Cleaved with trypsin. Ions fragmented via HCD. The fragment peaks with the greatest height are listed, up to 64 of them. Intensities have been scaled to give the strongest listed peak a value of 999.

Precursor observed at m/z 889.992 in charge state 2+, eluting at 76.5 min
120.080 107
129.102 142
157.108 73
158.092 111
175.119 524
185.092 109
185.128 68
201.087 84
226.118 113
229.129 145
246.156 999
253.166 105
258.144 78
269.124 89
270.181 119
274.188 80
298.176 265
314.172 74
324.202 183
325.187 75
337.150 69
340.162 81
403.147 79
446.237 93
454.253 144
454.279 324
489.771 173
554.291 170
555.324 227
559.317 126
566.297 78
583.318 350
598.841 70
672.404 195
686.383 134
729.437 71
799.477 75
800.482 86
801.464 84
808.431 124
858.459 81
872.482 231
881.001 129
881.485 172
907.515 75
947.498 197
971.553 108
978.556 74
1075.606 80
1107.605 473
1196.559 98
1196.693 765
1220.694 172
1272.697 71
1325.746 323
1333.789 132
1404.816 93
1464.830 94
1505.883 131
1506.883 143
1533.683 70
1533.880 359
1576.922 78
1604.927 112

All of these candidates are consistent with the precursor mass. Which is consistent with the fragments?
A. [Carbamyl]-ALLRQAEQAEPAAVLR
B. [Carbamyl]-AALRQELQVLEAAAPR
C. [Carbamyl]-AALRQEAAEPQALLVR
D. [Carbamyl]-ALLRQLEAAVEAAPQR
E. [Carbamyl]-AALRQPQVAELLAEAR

E, sequence [Carbamyl]-AALRQPQVAELLAEAR. b and y ion matches: 1 for A, 2 for B, 3 for C, 1 for D and 17 for E.

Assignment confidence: high
Annotated peaks:
y1-H2O 157.108
a2 158.092
y1 175.119
internal AL 185.128
internal AE 201.087
internal QP 226.118
y2-NH3 229.129
y2 246.156
internal AEL 314.172
internal PQV 325.187
y4 446.237
b8++ 454.253
b9++ 489.771
b10++ 554.291
y5 559.317
b5-NH3 566.297
y11++ 598.841
y6 672.404
b7 808.431
y8 872.482
precursor-H2O++ 881.001
precursor-NH3++ 881.485
b8 907.515
y9 971.553
b9 978.556
b10 1107.605
b11 1220.694
b13 1404.816